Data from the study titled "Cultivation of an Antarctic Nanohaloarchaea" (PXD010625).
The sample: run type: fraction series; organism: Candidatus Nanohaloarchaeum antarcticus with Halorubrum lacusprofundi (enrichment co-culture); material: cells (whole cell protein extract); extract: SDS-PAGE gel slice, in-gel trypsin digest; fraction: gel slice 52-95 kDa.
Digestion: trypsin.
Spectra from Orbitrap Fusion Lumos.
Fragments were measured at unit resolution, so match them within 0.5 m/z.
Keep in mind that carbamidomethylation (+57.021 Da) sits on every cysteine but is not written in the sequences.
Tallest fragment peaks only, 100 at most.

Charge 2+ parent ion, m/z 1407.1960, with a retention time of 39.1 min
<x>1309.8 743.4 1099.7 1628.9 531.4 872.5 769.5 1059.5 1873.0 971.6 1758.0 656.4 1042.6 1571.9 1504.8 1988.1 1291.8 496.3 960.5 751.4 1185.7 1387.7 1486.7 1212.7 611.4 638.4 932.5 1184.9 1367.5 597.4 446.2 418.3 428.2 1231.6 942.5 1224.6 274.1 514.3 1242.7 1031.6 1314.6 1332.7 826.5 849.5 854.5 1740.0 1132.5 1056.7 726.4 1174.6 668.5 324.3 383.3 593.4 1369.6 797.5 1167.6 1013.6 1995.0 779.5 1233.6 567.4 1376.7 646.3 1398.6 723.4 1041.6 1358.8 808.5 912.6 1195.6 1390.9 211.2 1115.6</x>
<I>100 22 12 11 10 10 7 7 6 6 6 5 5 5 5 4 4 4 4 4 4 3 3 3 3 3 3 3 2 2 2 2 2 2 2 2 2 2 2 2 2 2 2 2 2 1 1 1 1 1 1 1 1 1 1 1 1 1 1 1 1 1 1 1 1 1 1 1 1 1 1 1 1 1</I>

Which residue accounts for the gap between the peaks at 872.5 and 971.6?
Observed 99.1, residue mass 99.1, matched to valine (V).

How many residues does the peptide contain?
It contains 28 residues.

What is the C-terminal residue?
Arginine (R)

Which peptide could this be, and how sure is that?
#1 TATGDPLLGDDEGYVPLGAVEPDLGSVR, probability 99%

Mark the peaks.
531.4: y5
743.4: y7 +PD
872.5: y8 +E
971.6: y9 +V
1042.6: y10 +A
1099.7: y11 +G
1212.7: y12 +L
1309.8: y13 +P
1571.9: y15 +YV
1628.9: y16 +G
1758.0: y17 +E
1873.0: y18 +D
1988.1: y19 +D
1184.9: y23^2+
446.2: b5
656.4: b7 +PL
769.5: b8 +L
1185.7: b12
1504.8: b15 +GYV
1291.8: y13-18
428.2: b5-18
638.4: b7-18
751.4: b8-18
1387.7: b14-18
1486.7: b15-18

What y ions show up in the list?
y5, y7, y8, y9, y10, y11, y12, y13, y15, y16, y17, y18, y19 and y23.

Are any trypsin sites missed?
Count: 0.

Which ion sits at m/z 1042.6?
That peak, m/z 1042.6, is y10: the last 10 residues (AVEPDLGSVR), charge 1+.